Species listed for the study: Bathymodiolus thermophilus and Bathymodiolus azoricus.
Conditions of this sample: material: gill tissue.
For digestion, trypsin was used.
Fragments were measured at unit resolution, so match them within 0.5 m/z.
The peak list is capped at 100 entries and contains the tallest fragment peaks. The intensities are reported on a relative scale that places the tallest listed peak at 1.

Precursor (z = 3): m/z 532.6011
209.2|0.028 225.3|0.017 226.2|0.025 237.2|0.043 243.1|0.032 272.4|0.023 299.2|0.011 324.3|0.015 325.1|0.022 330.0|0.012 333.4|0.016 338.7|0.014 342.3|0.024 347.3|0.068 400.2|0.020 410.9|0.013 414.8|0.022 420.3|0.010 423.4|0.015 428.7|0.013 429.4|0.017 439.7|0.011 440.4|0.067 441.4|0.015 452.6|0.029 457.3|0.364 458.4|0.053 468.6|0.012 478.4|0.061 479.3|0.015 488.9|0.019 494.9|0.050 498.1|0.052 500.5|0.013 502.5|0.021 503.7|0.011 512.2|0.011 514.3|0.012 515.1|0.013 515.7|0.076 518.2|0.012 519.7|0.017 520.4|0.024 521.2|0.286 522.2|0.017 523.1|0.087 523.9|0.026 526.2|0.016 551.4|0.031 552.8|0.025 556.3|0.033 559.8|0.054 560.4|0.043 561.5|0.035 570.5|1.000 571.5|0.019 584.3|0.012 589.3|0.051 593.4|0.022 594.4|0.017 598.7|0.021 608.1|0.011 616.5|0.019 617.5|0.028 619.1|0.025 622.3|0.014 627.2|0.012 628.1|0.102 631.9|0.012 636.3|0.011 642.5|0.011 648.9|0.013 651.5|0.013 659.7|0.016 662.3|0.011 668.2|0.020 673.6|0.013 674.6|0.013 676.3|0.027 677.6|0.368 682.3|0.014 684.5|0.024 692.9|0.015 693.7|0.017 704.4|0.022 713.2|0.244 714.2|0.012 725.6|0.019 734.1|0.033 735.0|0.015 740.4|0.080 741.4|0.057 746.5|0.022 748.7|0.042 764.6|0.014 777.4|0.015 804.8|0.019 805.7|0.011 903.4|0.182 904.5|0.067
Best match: NKVDVHYFDLMSK
Estimated confidence: 99%
Modifications: none
Elemental formula: C72H110N18O21S
Theoretical neutral mass: 1594.7814 Da
Precursor error: +0.1 ppm
Intensity explained: 56%
Bonds covered: 8 of 12
Neutral mass: 1594.781 Da
Residues the ladder does not order: N1-K2, L10-K13
Annotated peaks:
y(4): 478.4
y(5): 593.4
y(6): 740.4
y(7): 903.4
y(8)^2+: 521.2
y(9)^2+: 570.5
y(10)^2+: 628.1
y(11)^2+: 677.6
b(2): 243.1
b(3): 342.3
b(4): 457.3
b(5): 556.3
b(9)^2+: 559.8
b(4) isotope: 458.4
y(4) isotope: 479.3
y(7) isotope: 904.5